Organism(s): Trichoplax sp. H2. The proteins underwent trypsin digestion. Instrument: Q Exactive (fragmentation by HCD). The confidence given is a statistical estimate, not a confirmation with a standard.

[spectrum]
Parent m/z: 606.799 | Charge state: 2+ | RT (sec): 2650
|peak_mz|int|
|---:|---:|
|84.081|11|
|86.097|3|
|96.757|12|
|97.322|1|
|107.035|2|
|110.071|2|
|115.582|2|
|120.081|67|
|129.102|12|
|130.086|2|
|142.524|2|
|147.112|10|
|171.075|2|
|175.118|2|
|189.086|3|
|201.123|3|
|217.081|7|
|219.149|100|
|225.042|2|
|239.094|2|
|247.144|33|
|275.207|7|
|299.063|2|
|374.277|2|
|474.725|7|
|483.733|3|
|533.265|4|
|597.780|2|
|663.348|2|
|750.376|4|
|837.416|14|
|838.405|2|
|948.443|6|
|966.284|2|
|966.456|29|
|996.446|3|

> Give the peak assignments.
[(147.11, "y1+ +K"), (275.21, "y2+ +K"), (374.28, "y3+ +V"), (663.35, "y5+ +EC[Carbamidomethyl]"), (750.38, "y6+ +S"), (837.42, "y7+ +S"), (966.46, "y8+ +E"), (483.73, "y8++"), (533.27, "y9++ +V"), (247.14, "b2+ +FV"), (129.10, "y1-H2O+"), (130.09, "y1-NH3+"), (948.44, "y8-H2O+"), (474.73, "y8-H2O++"), (219.15, "a2+"), (189.09, "ES-CO internal"), (217.08, "ES internal"), (84.08, "imm K-NH3"), (120.08, "imm F")]

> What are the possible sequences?
#1 FVESSEC[Carbamidomethyl]VKK - very high, 99%

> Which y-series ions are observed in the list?
y1, y2, y3, y5, y6, y7, y8 and y9.

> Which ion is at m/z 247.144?
m/z: 247.144 | Ion: b2+ | Description: the first 2 residues (FV), charge 1+